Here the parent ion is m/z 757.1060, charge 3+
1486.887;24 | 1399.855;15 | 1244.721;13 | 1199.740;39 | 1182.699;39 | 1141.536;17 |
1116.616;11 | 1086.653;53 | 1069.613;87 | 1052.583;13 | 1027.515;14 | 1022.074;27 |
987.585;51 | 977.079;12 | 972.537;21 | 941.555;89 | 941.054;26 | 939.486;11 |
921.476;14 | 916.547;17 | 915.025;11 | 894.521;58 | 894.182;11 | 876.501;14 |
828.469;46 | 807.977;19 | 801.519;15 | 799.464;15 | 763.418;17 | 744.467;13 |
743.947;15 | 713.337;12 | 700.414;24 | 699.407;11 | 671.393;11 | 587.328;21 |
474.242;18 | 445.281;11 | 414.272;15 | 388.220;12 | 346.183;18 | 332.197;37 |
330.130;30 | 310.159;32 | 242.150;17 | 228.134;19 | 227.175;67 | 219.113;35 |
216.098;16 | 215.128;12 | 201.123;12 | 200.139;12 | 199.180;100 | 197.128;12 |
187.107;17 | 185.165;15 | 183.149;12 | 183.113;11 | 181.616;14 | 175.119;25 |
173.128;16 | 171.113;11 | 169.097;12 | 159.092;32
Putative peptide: LLVDDVQSSLLVADAKLGTAIK 0.99
Bonds covered: 11 of 21 | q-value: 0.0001 | Neutral mass: 2268.296 Da | Order taken from the database: D5-V6, S9-L10, A15-K22
Peaks accounted for: 171.113 internal VA; 173.128 internal SL-CO; 183.113 internal SL-H2O; 199.180 a2; 200.139 internal AK; 201.123 internal SL; 216.098 internal QS; 227.175 b2; 228.134 internal VQ; 330.130 internal VDD; 414.272 y4-H2O; 743.947 y15++; 799.464 y16-NH3++; 801.519 y8; 807.977 y16++; 915.025 y18++; 916.547 y9; 939.486 b9-H2O; 972.537 y19++; 987.585 y10; 1022.074 y20++; 1086.653 y11; 1199.740 y12; 1399.855 y14; 1486.887 y15
Probable second peptide in the scan: FAIIQLQLLQGNR, charge 2, m/z 757.45; its peaks: 175.119 y1; 219.113 b2; 332.197 b3; 346.183 y3; 445.281 b4; 474.242 y4; 587.328 y5; 700.414 y6; 828.469 y7; 941.555 y8; 1069.613 y9; 1182.699 y10

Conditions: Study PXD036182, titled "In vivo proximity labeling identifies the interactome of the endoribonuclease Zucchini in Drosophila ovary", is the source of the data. Sample origin: Drosophila melanogaster. Recorded for this sample: material: ovary; genotype: transgenic Zucchini-TurboID; treatment: bait: Zucchini-TurboID; extract: streptavidin-enriched biotinylated peptides. Protein digestion was performed with trypsin. Mass spectrometer Orbitrap Eclipse, fragmentation HCD.